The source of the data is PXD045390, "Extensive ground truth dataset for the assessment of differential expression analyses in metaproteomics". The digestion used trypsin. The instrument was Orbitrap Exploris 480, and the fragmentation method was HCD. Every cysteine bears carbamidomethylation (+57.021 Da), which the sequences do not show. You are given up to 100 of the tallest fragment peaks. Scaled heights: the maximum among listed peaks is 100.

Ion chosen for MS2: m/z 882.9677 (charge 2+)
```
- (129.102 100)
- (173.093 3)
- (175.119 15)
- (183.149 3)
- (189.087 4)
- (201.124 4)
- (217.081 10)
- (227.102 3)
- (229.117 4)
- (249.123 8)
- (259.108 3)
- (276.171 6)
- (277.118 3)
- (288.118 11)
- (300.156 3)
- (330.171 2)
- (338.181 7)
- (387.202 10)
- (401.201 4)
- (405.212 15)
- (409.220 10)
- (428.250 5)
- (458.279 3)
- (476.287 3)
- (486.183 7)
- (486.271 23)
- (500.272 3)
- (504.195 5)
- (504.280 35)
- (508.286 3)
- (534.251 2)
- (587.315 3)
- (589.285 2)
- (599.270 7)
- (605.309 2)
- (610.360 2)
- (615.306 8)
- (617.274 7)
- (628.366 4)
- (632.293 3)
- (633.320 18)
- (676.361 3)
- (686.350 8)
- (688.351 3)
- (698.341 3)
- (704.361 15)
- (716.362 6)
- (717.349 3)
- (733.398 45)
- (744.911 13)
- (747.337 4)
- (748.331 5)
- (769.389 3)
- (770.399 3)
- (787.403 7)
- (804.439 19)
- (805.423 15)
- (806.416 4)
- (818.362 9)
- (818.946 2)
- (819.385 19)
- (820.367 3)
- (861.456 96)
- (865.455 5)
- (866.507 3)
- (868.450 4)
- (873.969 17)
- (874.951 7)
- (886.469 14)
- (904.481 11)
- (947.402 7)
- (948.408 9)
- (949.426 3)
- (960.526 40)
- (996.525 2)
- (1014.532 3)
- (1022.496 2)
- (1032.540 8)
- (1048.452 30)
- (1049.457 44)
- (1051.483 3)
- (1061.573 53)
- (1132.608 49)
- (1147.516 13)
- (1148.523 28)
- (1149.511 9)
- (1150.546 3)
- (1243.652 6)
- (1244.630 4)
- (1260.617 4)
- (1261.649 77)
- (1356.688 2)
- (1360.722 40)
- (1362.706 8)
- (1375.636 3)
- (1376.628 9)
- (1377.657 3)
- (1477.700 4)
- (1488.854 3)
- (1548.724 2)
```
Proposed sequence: EFKVEATVGAPQVAYR
Conf.: confident
Formula: C80H125N21O24; Monoisotopic mass: 1763.9206 Da; Mass error: +0.1 ppm; Share of listed intensity explained: 60%; Cleavages seen: 13 of 15; Neutral mass: 1763.921 Da
Matched peaks: 175.119 -> y1, 338.181 -> y2, 409.220 -> y3, 508.286 -> y4, 733.398 -> y6, 804.439 -> y7, 861.456 -> y8, 960.526 -> y9, 1061.573 -> y10, 1132.608 -> y11, 1261.649 -> y12, 1360.722 -> y13, 744.911 -> y14²⁺, 277.118 -> b2, 405.212 -> b3, 504.280 -> b4, 633.320 -> b5, 704.361 -> b6, 904.481 -> b8, 1032.540 -> b10, 1243.652 -> y12-H2O, 1244.630 -> y12-NH3, 259.108 -> b2-H2O, 387.202 -> b3-H2O, 486.271 -> b4-H2O, 615.306 -> b5-H2O, 686.350 -> b6-H2O, 787.403 -> b7-H2O, 886.469 -> b8-H2O, 1014.532 -> b10-H2O, 249.123 -> a2, 476.287 -> a4, 676.361 -> a6, 873.969 -> prec-H2O²⁺, 173.093 -> internal AT, 201.124 -> internal TV, 229.117 -> internal VE, 276.171 -> internal FK, 300.156 -> internal VEA, 401.201 -> internal VEAT, 428.250 -> internal KVEA
Likely interfering peptide: SEATDLVTEADEQAER [z=2] - 217.081 -> b2, 288.118 -> b3, 504.195 -> b5, 617.274 -> b6, 818.362 -> y7, 947.402 -> y8, 1048.452 -> y9, 1147.516 -> y10, 1375.636 -> y12